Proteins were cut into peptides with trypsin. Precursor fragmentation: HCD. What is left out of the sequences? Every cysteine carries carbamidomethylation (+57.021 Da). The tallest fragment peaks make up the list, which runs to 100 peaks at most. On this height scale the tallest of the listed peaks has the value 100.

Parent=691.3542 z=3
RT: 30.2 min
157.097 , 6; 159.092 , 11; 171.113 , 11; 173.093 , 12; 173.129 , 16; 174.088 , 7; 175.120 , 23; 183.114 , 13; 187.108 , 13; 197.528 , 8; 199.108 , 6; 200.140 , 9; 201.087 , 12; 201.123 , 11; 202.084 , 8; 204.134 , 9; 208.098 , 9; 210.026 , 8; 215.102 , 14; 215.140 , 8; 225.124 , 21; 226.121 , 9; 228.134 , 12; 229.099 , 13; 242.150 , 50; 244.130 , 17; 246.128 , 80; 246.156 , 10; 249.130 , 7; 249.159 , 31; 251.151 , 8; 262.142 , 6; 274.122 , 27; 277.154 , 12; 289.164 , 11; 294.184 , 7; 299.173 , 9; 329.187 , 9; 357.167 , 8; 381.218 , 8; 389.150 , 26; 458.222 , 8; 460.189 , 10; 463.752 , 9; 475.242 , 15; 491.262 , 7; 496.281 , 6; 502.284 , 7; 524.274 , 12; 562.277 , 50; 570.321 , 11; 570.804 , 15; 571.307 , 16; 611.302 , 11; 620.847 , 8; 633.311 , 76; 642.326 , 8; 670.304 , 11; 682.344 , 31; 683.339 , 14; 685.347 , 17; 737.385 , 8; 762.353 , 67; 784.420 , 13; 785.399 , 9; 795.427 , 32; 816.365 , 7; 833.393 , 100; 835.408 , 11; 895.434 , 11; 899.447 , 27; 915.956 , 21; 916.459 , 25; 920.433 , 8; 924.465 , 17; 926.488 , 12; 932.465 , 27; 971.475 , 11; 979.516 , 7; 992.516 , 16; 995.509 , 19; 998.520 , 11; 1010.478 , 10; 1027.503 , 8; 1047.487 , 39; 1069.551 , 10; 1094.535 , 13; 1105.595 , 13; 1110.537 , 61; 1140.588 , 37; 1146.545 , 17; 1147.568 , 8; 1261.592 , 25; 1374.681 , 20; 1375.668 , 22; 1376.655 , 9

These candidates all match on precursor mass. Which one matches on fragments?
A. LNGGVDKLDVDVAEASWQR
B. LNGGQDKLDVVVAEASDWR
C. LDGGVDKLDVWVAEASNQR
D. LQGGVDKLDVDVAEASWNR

It is D, LQGGVDKLDVDVAEASWNR. Matches (b and y ions) = 2 for A, 2 for B, 2 for C and 19 for D.

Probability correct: 0.99
Fragment assignments: 157.10 internal GV, 159.09 immonium W, 171.11 internal VA, 173.09 internal AE-CO, 175.12 y1, 187.11 internal VD-CO, 201.09 internal AE, 215.10 internal VD, 225.12 b2-NH3, 242.15 b2, 244.13 internal DK, 274.12 internal SW, 289.16 y2, 299.17 b3, 458.22 y3-NH3, 463.75 b9++, 475.24 y3, 562.28 y4, 570.80 b11++, 571.31 b11++ isotope, 633.31 y5, 685.35 precursor-H2O+++, 762.35 y6, 816.37 y7-NH3, 833.39 y7, 915.96 y17++, 916.46 y17++ isotope, 926.49 b9, 932.47 y8, 971.48 y18-NH3++, 1047.49 y9, 1140.59 b11, 1146.55 y10, 1261.59 y11, 1374.68 y12